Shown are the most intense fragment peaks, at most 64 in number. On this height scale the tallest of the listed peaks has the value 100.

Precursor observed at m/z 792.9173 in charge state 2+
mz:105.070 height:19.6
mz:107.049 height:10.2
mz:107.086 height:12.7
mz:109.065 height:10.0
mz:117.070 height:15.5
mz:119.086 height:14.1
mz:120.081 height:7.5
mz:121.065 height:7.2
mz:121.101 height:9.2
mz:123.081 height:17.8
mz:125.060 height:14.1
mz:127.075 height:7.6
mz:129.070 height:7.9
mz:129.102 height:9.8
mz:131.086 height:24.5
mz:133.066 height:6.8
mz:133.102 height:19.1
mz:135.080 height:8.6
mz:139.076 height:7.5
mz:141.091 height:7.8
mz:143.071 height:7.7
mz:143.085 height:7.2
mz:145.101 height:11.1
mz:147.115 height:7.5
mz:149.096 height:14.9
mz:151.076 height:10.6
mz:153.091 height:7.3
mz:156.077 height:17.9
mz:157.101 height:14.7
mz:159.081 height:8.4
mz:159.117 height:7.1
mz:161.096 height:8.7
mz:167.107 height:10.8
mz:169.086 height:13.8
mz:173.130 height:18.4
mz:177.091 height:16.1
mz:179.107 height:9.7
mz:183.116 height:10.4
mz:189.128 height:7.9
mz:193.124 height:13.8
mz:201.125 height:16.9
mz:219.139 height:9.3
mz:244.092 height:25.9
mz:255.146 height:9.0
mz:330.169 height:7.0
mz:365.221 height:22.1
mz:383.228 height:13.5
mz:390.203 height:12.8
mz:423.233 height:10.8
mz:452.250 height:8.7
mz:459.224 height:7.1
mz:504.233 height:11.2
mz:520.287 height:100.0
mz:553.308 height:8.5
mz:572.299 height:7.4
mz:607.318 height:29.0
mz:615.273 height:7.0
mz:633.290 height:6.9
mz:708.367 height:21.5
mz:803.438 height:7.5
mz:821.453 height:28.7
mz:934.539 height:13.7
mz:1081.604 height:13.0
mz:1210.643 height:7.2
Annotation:
| m/z | ion |
|---|---|
| 156.077 | y(1) +H |
| 255.146 | y(2) +V |
| 423.233 | y(4) +PA |
| 520.287 | y(5) +P |
| 607.318 | y(6) +S |
| 708.367 | y(7) +T |
| 821.453 | y(8) +L |
| 934.539 | y(9) +L |
| 1081.604 | y(10) +F |
| 1210.643 | y(11) +E |
| 504.233 | b(5) |
| 803.438 | y(8)-18 |
| 244.092 | b(3)-18 |
| 633.290 | b(6)-18 |
| 330.169 | int(SIE) |
| 365.221 | int(PPAV) |
| 390.203 | int(IEF) |
| 120.081 | immonium F |
First choice: SSSIEFLLTSPPAVH - 0.99
Modifications: none
Chemical formula: C72H113N17O23
Mass error: +0.3 ppm
Share of listed intensity explained: 41%
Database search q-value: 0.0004
Stretches of unproven order: S1-I4, P12-A13

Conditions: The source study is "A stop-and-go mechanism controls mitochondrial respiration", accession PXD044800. Species sampled: Saccharomyces cerevisiae. Sample details: material: mitochondria. Cleaved with trypsin. The measurements were made on Orbitrap Exploris 480.